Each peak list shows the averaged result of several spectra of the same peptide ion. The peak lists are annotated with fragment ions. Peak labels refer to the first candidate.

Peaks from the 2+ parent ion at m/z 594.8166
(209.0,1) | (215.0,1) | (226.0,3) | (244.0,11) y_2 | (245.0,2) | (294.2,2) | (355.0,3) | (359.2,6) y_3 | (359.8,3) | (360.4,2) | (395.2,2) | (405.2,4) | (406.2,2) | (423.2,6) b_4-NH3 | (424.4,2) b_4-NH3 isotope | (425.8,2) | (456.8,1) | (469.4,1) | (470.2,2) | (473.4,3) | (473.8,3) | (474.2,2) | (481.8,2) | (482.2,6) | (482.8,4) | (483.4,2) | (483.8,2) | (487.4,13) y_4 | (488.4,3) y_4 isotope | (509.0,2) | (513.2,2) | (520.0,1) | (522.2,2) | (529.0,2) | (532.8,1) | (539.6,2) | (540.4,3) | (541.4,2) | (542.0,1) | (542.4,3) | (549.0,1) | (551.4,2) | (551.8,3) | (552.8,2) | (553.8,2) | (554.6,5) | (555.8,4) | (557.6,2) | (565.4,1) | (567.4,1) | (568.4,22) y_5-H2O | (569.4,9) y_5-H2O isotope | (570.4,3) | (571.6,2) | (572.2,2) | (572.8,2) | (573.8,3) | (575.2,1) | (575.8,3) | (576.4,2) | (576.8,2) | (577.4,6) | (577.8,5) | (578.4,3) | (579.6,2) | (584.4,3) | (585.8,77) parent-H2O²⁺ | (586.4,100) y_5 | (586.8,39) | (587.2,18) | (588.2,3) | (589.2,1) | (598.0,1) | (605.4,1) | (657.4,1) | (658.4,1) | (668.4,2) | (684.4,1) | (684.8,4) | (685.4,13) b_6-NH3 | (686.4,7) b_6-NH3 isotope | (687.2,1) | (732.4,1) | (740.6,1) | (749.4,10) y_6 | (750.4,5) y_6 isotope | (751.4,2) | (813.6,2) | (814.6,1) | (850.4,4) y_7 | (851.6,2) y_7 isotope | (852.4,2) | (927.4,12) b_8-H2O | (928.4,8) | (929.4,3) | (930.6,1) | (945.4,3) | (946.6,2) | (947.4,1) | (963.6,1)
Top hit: QPLTYVQDPK - firm
Mods: none | Chemical formula: C54H85N13O17 | Calculated monoisotopic mass: 1187.6186 Da | Matched intensity: 56% | Bond coverage: 6 of 9 | Residues the ladder does not order: Q1-L3, P9-K10

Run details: Sample from Danio rerio. Which fragmentation method? CID. Expect fragment mass errors of up to 0.5 m/z.